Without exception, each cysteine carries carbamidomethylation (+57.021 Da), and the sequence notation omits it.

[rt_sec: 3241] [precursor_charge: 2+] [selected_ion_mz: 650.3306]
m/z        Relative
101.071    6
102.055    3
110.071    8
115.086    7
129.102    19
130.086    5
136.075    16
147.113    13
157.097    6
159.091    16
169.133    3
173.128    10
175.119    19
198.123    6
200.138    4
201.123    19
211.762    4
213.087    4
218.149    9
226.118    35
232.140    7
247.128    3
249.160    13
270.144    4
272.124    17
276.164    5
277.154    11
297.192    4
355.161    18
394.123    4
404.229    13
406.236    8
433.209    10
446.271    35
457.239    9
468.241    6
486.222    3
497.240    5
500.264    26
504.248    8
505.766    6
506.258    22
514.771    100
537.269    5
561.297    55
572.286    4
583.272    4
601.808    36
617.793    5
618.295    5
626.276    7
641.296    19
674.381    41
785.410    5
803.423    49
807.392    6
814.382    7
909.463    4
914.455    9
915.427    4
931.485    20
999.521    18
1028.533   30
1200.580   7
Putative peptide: VGDPQELN[Deamidated]GITR (prob. 90%)
Monoisotopic mass: 1298.6466 Da
Precursor mass error: +0.0 ppm
Measured neutral mass: 1298.647 Da
Order not fixed by the main ion series: G9-I10
Fragment ions: 101.071 imm. Q, 102.055 imm. E, 129.102 a2, 157.097 b2, 175.119 y1, 198.123 internal PQ-CO, 213.087 internal DP, 226.118 internal PQ, 272.124 b3, 276.164 y2, 355.161 internal PQE, 446.271 y4, 457.239 y8-H2O 2+, 468.241 internal PQEL, 486.222 internal QELN[Deamidated], 505.766 y9-H2O 2+, 506.258 y9-NH3 2+, 514.771 y9 2+, 561.297 y5, 572.286 y10 2+, 583.272 internal PQELN[Deamidated], 626.276 b6, 674.381 y6, 785.410 y7-H2O, 803.423 y7, 914.455 y8-NH3, 931.485 y8, 1028.533 y9, 1200.580 y11

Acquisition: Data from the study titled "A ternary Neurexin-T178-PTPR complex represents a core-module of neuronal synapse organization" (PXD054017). The study's record names Mus musculus and Rattus norvegicus. The sample: material: brain membrane fraction; treatment: none (input membranes); method: Q Exactive HF-X, HCD top25. The digesting enzyme was trypsin. Fragmentation mode: HCD.